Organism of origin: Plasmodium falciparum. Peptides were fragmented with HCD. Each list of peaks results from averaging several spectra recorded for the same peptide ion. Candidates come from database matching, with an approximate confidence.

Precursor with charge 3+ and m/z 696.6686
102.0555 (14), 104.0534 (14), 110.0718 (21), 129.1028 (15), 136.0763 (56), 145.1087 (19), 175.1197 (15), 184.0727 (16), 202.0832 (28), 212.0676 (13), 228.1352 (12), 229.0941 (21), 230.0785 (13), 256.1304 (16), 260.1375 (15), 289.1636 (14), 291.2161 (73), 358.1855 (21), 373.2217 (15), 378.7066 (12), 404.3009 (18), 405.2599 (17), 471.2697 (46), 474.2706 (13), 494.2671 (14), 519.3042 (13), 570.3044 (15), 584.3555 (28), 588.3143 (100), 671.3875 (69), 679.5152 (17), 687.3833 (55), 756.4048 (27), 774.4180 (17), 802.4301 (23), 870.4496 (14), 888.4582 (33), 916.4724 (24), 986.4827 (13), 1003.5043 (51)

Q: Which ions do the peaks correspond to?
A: 104.0534 = imm M | 145.1087 = whole tag | 175.1197 = y1 | 184.0727 = internal-SN-H2O | 202.0832 = internal-SN | 260.1375 = b1 | 289.1636 = y2 | 358.1855 = y3-H3PO4 | 373.2217 = b2 | 471.2697 = y4-H3PO4 | 474.2706 = b3 | 570.3044 = b4-H2O | 584.3555 = y5-H3PO4 | 588.3143 = b4 | 671.3875 = y6-H3PO4 | 687.3833 = b5 | 756.4048 = b6-H2O | 774.4180 = b6 | 802.4301 = y7-H3PO4 | 870.4496 = b7-H2O | 888.4582 = b7 | 916.4724 = y8-H3PO4 | 1003.5043 = y9-H3PO4

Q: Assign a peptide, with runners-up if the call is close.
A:
- [iTRAQ4plex]-DITNVSNVSNMSILS[Phospho]NR	0.99

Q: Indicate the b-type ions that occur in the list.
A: b1, b2, b3, b4, b5, b6 and b7.

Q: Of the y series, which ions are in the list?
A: y1 and y2.

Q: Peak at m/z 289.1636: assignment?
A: The m/z 289.1636 peak is y2, meaning the last 2 residues (NR), charge 1+.